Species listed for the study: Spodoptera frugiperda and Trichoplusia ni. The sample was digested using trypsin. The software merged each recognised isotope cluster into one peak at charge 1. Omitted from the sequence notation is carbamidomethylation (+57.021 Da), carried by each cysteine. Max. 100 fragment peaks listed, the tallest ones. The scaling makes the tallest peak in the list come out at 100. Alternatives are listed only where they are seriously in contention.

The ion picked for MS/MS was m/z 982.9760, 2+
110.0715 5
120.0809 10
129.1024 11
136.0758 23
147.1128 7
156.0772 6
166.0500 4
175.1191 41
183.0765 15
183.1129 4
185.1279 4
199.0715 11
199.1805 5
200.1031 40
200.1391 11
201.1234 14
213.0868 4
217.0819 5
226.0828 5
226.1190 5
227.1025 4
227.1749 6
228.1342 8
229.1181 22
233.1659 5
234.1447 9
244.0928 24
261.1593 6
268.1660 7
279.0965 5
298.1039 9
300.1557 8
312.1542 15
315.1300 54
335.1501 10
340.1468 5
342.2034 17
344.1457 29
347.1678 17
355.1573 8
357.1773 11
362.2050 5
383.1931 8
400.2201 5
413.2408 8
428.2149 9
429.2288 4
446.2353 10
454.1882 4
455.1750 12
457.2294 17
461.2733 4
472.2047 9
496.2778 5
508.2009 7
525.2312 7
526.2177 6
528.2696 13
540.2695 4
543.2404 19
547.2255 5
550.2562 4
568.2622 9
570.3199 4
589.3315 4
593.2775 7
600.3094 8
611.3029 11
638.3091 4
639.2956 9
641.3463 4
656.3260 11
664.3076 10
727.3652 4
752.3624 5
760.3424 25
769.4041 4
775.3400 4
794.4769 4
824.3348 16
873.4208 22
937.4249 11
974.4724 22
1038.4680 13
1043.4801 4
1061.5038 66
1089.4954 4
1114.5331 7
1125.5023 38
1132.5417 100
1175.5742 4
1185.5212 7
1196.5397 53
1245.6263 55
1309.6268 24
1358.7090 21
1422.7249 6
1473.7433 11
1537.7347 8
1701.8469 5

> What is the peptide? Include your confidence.
AQDLDLLASTLCAM[+15.9949]VGDR
How sure: high, 99%

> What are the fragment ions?
y1 175.1191; y3 347.1678; y4 446.2353; y5 593.2775; y6 664.3076; y7 824.3348; y8 937.4249; y9 1038.4680; y10 1125.5023; y11 1196.5397; y12 1309.6268; y14 1537.7347; b2 200.1031; b3 315.1300; b4 428.2149; b5 543.2404; b6 656.3260; b7 769.4041; y6-64 600.3094; y7-64 760.3424; y8-64 873.4208; y9-64 974.4724; y10-64 1061.5038; y11-64 1132.5417; y12-64 1245.6263; y13-64 1358.7090; y14-64 1473.7433; y16-64 1701.8469; b2-17 183.0765; b3-17 298.1039; b5-18 525.2312; b5-17 526.2177; b6-18 638.3091; b6-17 639.2956; a4 400.2201; int. LDL 342.2034; int. DLD 344.1457; int. QDL 357.1773; int. DLLA 413.2408; int. DLDL 457.2294; int. QDLD 472.2047

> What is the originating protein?
SFRICE_014102 (SFRICE_014102, A0A2H1VXQ9, Spodoptera frugiperda), residues 771 to 788; number of other genes with the same peptide: 2.